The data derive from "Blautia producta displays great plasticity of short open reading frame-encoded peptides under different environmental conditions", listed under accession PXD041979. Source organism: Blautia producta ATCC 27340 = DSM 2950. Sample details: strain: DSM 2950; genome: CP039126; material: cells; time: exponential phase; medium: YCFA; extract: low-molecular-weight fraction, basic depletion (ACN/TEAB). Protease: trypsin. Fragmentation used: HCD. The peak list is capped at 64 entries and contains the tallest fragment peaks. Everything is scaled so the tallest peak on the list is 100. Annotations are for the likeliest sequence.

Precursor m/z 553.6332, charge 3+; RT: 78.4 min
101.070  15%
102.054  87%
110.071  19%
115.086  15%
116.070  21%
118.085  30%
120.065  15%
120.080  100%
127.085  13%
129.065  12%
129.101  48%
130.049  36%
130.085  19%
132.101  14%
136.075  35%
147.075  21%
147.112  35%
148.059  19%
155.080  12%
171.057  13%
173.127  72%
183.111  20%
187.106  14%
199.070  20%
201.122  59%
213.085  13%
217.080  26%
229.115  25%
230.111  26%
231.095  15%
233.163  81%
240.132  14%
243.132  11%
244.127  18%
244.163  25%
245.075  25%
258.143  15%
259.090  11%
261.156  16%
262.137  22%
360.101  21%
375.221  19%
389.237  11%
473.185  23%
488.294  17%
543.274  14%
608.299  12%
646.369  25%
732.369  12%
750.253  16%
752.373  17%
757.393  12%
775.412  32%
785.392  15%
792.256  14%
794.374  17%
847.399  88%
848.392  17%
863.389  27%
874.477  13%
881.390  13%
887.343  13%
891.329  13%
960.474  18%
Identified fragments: a1 (102.054), y1-18 (129.101), b1 (130.049), y1-17 (130.085), y1 (147.112), b2-18 (240.132), b2 (258.143), y3 (389.237), b5 (543.274), y6 (646.369), y7-18 (757.393), y7 (775.412), b7 (785.392), y8 (874.477)
Match: (ac)-SKADVIEVEGTVLEK (prob. 80%); else SK(ac)ADVIEVEGTVLEK (prob. 15%)
Protein: Translation initiation factor IF-1 (infA, A0ABX6JG12) | Organism: Blautia producta | Observed mass: 1657.878 Da